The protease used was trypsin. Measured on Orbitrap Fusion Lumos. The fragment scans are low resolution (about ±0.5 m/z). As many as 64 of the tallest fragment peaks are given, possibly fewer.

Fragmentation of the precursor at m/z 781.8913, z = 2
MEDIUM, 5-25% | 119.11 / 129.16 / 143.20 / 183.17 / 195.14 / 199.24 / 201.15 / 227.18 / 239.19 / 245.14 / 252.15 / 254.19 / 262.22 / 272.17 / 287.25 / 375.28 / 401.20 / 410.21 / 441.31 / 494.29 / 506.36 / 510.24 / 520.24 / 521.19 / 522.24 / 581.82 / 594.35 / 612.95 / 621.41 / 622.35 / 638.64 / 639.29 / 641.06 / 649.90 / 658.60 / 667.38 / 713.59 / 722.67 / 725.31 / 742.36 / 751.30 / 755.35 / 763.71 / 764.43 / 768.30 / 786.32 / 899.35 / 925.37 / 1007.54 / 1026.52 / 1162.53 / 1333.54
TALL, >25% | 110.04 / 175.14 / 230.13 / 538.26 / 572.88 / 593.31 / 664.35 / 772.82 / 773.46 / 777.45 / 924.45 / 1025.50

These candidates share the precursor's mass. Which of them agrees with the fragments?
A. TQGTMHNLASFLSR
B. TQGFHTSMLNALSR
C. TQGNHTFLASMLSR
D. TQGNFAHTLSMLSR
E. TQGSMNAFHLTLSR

TQGNHTFLASMLSR, listed as C. Counting the matched b and y ions gives 11 for A, 9 for B, 21 for C, 14 for D and 9 for E.

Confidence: 99%
Assignments:
* 110.04 = H immonium
* 175.14 = y(1)
* 230.13 = b(2)
* 245.14 = y(2)-NH3
* 262.22 = y(2)
* 287.25 = b(3)
* 375.28 = y(3)
* 401.20 = b(4)
* 441.31 = b(8)-H2O++
* 506.36 = y(4)
* 510.24 = a(5)
* 520.24 = b(5)-H2O
* 538.26 = b(5)
* 572.88 = y(10)-H2O++
* 581.82 = y(10)++
* 593.31 = y(5)
* 594.35 = y(5) 13C
* 639.29 = b(6)
* 664.35 = y(6)
* 667.38 = y(12)++
* 768.30 = b(7)-H2O
* 772.82 = precursor-H2O++
* 777.45 = y(7)
* 786.32 = b(7)
* 899.35 = b(8)
* 924.45 = y(8)
* 925.37 = y(8) 13C
* 1007.54 = y(9)-H2O
* 1025.50 = y(9)
* 1026.52 = y(9) 13C
* 1162.53 = y(10)
* 1333.54 = y(12)